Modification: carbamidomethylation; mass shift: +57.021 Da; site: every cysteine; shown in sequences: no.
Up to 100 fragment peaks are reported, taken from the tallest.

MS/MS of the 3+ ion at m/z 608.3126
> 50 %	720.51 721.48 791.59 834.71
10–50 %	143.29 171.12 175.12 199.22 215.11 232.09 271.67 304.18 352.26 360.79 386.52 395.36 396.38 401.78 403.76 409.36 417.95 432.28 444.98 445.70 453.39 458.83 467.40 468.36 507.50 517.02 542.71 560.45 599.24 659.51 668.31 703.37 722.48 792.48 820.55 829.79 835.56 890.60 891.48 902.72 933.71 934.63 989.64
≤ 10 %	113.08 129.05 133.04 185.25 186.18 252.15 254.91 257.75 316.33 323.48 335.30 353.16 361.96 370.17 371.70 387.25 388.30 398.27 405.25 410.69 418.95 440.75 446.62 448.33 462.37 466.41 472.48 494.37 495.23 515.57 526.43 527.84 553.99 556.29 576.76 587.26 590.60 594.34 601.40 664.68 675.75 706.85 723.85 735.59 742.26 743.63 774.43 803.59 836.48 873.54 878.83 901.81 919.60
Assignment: ITHNPTGIVVACQQER
Match confidence: confident
PTMs: only the fixed ones | Elemental formula: C76H127N25O25S | Protein's organism: Methylorubrum extorquens | Measured neutral mass: 1821.916 Da | Order taken from the database: I1-T2, P5-T6, G7-I8
Matched peaks: {"y1": 175.12, "y2": 304.18, "y3": 432.28, "y4": 560.45, "y5": 720.51, "y6": 791.59, "y6++": 396.38, "y7": 890.60, "y8": 989.64, "b2": 215.11, "b3": 352.26, "b4": 466.41, "b6": 664.68, "b8": 834.71, "b8++": 417.95, "b9": 933.71, "b9++": 467.40, "b10++": 517.02, "y7-NH3": 873.54, "b4-H2O": 448.33, "y5-NH3 or b7-H2O": 703.37, "b3 13C": 353.16, "y6 13C": 792.48, "b8 13C": 835.56, "y7 13C": 891.48, "b9 13C": 934.63}

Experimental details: Derived from Methylorubrum extorquens PA1. Conditions of this sample: strain: PA1; material: bacterial cells. Peptides were generated by digestion with trypsin. The instrument was Orbitrap Fusion, and the fragmentation method was HCD. MS2 resolution: low (0.5 m/z tolerance).